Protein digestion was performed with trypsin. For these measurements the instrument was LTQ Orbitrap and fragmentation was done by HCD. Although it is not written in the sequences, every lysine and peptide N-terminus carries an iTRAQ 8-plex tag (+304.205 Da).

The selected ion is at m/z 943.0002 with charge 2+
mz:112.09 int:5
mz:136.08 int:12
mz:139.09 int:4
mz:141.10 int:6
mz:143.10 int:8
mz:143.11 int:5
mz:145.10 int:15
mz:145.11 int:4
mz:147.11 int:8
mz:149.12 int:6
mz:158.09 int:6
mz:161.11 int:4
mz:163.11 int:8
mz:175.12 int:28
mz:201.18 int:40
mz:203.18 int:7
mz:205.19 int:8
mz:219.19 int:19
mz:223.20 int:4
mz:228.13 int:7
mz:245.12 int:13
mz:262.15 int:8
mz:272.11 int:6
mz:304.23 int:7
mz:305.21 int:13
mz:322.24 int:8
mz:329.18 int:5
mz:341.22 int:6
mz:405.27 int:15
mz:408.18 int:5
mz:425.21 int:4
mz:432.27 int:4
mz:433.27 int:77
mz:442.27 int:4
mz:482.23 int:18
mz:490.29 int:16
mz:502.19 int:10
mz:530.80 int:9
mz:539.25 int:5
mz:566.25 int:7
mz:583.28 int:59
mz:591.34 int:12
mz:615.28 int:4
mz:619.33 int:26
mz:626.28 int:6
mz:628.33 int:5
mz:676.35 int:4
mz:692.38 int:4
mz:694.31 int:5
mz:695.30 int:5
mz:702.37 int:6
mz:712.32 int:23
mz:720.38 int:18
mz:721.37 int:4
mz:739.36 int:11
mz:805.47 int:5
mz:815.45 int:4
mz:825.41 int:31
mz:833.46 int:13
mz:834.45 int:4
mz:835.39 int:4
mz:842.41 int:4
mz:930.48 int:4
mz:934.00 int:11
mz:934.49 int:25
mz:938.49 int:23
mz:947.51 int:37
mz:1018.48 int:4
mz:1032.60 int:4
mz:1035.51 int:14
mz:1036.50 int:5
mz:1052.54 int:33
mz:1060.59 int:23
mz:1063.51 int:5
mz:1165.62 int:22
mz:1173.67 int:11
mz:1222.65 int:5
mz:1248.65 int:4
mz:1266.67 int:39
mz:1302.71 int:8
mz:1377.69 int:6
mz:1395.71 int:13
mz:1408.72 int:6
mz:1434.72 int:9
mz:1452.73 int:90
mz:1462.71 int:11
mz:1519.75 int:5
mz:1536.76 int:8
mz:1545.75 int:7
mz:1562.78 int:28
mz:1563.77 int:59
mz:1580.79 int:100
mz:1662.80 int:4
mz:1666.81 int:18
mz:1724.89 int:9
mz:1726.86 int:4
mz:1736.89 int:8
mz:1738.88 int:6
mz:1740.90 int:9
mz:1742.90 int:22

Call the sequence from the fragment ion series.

Since the precursor at m/z 943.0002 has charge 2+, its neutral mass is 1883.986 Da.

y ladder, read from the C-terminal end, beginning with water plus a proton (19.018):
y1 175.12: +156.10 = R
y2 262.15: +87.03 = S
y3 425.21: +163.06 = Y
y4 482.23: +57.02 = G
y5 583.28: +101.05 = T
y6 712.32: +129.04 = E
y7 825.41: +113.09 = L/I
y8 938.49: +113.08 = L/I
y9 1052.54: +114.05 = N
y10 1165.62: +113.08 = L/I
y11 1266.67: +101.05 = T
y12 1395.71: +129.04 = E
y13 1452.73: +57.02 = G
Final y -> MH+: 432.26 = Q with the terminal +304.21

b ladder, read from the N-terminal end, beginning with a proton (1.007):
b1 433.27: +432.26 = Q with the terminal +304.21
b2 490.29: +57.02 = G
b3 619.33: +129.04 = E
b4 720.38: +101.05 = T
b5 833.46: +113.08 = L/I
b6 947.51: +114.05 = N
b7 1060.59: +113.08 = L/I
b8 1173.67: +113.08 = L/I
b9 1302.71: +129.04 = E

For the matched peptide, QGETLNLLETGYSR, the calculated mass is 1883.990 Da. Note that the steps do not separate L from I.

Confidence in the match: very strong
Fragment matches:
* 112.09 = imm. R-17
* 136.08 = imm. Y
* 158.09 = y1-17
* 175.12 = y1
* 228.13 = int(LN)
* 245.12 = y2-17
* 262.15 = y2
* 329.18 = int(TLN)
* 341.22 = int(LNL)
* 405.27 = a1
* 408.18 = y3-17
* 425.21 = y3
* 433.27 = b1
* 442.27 = int(TLNL)
* 482.23 = y4
* 490.29 = b2
* 566.25 = y5-17
* 583.28 = y5
* 591.34 = a3
* 619.33 = b3
* 694.31 = y6-18
* 695.30 = y6-17
* 702.37 = b4-18
* 712.32 = y6
* 720.38 = b4
* 805.47 = a5
* 815.45 = b5-18
* 825.41 = y7
* 833.46 = b5
* 930.48 = b6-17
* 934.00 = p-18^2+
* 934.49 = p-17^2+
* 938.49 = y8
* 947.51 = b6
* 1035.51 = y9-17
* 1052.54 = y9
* 1060.59 = b7
* 1165.62 = y10
* 1173.67 = b8
* 1248.65 = y11-18
* 1266.67 = y11
* 1302.71 = b9
* 1377.69 = y12-18
* 1395.71 = y12
* 1434.72 = y13-18
* 1452.73 = y13